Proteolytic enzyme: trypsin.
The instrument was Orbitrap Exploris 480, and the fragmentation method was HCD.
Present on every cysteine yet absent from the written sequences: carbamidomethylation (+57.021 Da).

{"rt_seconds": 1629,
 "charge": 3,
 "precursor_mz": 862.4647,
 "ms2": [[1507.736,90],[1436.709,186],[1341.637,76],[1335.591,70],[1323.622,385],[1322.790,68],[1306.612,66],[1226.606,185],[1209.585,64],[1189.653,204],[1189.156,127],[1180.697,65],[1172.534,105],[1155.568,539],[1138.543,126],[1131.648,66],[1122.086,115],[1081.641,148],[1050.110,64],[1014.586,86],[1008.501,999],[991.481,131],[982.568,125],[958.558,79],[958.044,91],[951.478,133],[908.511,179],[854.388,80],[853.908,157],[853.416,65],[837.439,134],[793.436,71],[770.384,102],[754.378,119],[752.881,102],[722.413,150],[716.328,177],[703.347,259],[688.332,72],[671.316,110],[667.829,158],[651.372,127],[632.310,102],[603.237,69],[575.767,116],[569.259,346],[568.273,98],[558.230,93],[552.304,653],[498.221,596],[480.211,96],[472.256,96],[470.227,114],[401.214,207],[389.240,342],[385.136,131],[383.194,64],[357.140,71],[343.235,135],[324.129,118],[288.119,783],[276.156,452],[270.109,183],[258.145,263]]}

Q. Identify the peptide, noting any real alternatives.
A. AHDYALVHQDIAAVVEASRPVPVK (0.99)

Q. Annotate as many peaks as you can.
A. int. EAS 288.12, b13++ 703.35, y22++ isotope 1189.65, int. EAS-H2O 270.11, y17++ 908.51, b12++ 667.83, y10 1081.64, y3 343.24, y22++ 1189.16, y9 982.57, b3 324.13, b10++ 575.77, b21++ 1122.09, b6 671.32, b11++ 632.31, b14++ 752.88, b7 770.38, b5 558.23, y18++ 958.04, y19++ 1014.59, y13 1322.79, y21++ 1131.65, y11 1180.70, y20++ 1050.11